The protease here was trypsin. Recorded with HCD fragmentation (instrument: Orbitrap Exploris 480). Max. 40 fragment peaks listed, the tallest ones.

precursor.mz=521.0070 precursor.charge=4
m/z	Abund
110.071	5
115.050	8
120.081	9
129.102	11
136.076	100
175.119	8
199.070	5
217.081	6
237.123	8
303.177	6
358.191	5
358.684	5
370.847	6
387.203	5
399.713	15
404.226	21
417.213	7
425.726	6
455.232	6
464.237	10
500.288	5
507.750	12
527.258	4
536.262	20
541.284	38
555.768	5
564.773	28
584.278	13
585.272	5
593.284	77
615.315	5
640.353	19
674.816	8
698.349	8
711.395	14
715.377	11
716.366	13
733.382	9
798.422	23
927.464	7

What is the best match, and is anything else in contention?
QKFIDTYGGGSESAVHTQR, probability 99%

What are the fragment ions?
* 110.071 = imm. H
* 115.050 = internal GG
* 120.081 = b2-18(2+)
* 136.076 = imm. Y
* 175.119 = y1
* 199.070 = internal DT-18
* 217.081 = internal DT
* 303.177 = y2
* 358.191 = b6-18(2+)
* 358.684 = b6-17(2+)
* 387.203 = b3-17
* 399.713 = y7(2+)
* 404.226 = b3
* 455.232 = y8-18(2+)
* 464.237 = y8(2+)
* 500.288 = b4-17
* 507.750 = y9(2+)
* 527.258 = y10-18(2+)
* 536.262 = y10(2+)
* 541.284 = y4
* 555.768 = y11-18(2+)
* 564.773 = y11(2+)
* 584.278 = y12-18(2+)
* 593.284 = y12(2+)
* 615.315 = b5-17
* 640.353 = y5
* 674.816 = y13(2+)
* 711.395 = y6
* 715.377 = b6-18
* 716.366 = b6-17
* 733.382 = b6
* 798.422 = y7
* 927.464 = y8

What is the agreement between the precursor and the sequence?
The theoretical m/z is 521.0066, which gives an error of +0.7 ppm.

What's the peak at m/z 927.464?
m/z 927.464 is identified as y8, representing the last 8 residues (ESAVHTQR), charge 1+.

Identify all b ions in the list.
b3 and b6.